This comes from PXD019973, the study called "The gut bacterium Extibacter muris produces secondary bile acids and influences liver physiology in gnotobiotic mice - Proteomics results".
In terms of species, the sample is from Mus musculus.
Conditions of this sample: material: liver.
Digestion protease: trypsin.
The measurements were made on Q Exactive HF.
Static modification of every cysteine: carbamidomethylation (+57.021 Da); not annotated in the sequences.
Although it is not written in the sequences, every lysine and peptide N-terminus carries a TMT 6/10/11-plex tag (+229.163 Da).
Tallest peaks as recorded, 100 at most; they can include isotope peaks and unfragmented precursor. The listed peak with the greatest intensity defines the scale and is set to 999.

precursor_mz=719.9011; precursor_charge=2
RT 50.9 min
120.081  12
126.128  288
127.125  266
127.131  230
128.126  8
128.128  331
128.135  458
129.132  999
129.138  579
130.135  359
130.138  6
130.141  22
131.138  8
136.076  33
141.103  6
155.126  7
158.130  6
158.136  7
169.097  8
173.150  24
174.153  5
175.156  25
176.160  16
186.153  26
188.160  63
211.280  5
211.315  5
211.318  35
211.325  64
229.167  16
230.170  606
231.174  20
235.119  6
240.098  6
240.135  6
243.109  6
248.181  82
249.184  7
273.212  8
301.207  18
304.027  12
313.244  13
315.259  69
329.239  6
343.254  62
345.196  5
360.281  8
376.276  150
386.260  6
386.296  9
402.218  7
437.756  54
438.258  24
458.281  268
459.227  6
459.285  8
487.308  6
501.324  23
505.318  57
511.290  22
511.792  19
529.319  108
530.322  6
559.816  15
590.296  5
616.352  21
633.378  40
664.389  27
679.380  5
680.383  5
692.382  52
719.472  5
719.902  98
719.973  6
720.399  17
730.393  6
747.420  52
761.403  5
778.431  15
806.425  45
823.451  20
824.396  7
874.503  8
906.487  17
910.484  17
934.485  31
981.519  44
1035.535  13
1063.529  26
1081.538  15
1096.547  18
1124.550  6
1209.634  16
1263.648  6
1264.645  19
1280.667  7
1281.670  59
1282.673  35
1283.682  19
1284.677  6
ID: LDAYNQEK
Match confidence: 99%
Formula: C58[13C]8H105N13[15N]2O20; Calculated monoisotopic mass: 1437.7869 Da; Mass error: +0.5 ppm; Share of listed intensity explained: 86%; Bond coverage: 7 of 7; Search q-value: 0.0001; From protein: Farnesyl pyrophosphate synthase (Fdps, Q920E5); Position in protein: 7-14; Species: Mus musculus; Observed mass: 1437.788 Da
Marked peaks:
376.276  y1
505.318  y2
633.378  y3
747.420  y4
910.484  y5
981.519  y6
1096.547  y7
343.254  b1
458.281  b2
529.319  b3
692.382  b4
806.425  b5
934.485  b6
1063.529  b7
487.308  y2-H2O
616.352  y3-NH3
730.393  y4-NH3
315.259  a1
501.324  a3
664.389  a4
778.431  a5
906.487  a6
1035.535  a7
719.902  precursor(2+)
243.109  int. NQ
136.076  Imm-Y
230.170  intact tag
126.128  tag reporter
127.125  tag reporter
127.131  tag reporter
128.126  tag reporter
128.128  tag reporter
128.135  tag reporter
129.132  tag reporter
129.138  tag reporter
130.135  tag reporter
130.138  tag reporter
130.141  tag reporter
131.138  tag reporter
231.174  intact tag+i
459.285  b2+i
530.322  b3+i
720.399  precursor(2+)+i